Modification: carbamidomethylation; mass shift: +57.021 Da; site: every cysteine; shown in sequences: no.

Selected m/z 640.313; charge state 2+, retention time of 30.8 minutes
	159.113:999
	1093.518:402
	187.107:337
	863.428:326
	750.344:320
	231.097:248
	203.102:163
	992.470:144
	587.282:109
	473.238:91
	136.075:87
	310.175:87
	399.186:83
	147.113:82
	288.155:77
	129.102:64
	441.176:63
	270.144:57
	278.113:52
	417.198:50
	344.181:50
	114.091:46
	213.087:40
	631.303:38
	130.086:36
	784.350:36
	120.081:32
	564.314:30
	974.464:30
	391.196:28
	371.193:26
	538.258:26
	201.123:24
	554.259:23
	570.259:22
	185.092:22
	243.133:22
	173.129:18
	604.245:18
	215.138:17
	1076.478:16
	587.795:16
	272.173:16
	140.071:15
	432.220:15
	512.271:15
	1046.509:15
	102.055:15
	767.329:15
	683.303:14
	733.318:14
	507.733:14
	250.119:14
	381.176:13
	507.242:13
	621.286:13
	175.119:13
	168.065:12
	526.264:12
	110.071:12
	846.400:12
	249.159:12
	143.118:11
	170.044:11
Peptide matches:
  SVTEIYNYYK (99%)
Molecular formula: C60H86N12O19; Explained intensity: 91%; Neutral mass: 1278.611 Da; Residues whose order the peaks leave open: S1-V2
Ions assigned: E immonium = 102.055, y1-18 = 129.102, y1-17 = 130.086, Y immonium = 136.075, y1 = 147.113, a2 = 159.113, int VT-28 = 173.129, b2 = 187.107, int VT = 201.123, int TE-28 = 203.102, int TE-18 = 213.087, int EI-28 = 215.138, int TE = 231.097, int EI = 243.133, int YN-28 = 250.119, b3-18 = 270.144, int YN = 278.113, b3 = 288.155, y2 = 310.175, int TEI = 344.181, int IYN = 391.196, b4-18 = 399.186, b4 = 417.198, y6^2+ = 432.220, int YNY = 441.176, y3 = 473.238, int TEIY = 507.242, b5-18 = 512.271, y8-18^2+ = 538.258, int IYNY = 554.259, y4-17 = 570.259, y4 = 587.282, y9-18^2+ = 587.795, prec-18^2+ = 631.303, y5-17 = 733.318, y5 = 750.344, y6-17 = 846.400, y6 = 863.428, y7-18 = 974.464, y7 = 992.470, y8 = 1093.518

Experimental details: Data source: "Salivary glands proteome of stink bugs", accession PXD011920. Sample conditions: material: salivary glands (mature females); extract: soluble protein, trypsin digest. The protease used was trypsin. The mass spectrometer was Q Exactive Plus.